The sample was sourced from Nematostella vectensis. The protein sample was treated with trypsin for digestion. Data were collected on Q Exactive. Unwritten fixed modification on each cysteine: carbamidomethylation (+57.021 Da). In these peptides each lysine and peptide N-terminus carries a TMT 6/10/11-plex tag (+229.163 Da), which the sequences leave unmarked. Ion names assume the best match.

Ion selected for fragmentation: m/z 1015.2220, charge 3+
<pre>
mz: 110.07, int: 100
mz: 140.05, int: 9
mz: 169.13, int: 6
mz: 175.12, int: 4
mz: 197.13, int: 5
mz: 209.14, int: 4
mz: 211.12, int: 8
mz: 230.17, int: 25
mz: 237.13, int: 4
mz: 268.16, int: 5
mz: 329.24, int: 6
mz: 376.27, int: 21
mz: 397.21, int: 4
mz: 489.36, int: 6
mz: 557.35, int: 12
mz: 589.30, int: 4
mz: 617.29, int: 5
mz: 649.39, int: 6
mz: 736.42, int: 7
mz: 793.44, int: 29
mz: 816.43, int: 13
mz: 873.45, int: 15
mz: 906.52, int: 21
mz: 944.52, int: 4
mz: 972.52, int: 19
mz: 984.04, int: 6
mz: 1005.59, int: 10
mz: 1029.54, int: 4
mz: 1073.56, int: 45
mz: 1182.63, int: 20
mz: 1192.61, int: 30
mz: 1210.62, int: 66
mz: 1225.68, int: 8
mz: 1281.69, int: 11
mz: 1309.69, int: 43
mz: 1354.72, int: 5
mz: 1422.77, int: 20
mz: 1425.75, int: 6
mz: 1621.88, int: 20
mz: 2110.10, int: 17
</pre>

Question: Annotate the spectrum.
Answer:
mz,ion
376.27,y_1
489.36,y_2
649.39,y_3
736.42,y_4
793.44,y_5
906.52,y_6
1005.59,y_7
1225.68,y_9
1354.72,y_10
1425.75,y_11
1621.88,y_13
329.24,b_1
557.35,b_3
816.43,b_6
873.45,b_7
972.52,b_8
1073.56,b_9
1210.62,b_10
1309.69,b_11
1422.77,b_12
1192.61,b_10-H2O
944.52,a_8
1182.63,a_10
1281.69,a_11
169.13,int. PV-CO
197.13,int. PV
209.14,int. HV-CO
237.13,int. HV
268.16,int. PVA
397.21,int. PVAE
617.29,int. PVAEGY
110.07,imm(H)
230.17,whole tag

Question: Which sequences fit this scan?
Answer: VIDSGDGVTHVIPVAEGYVIGSCIK
Confidence in the match: confident, 99%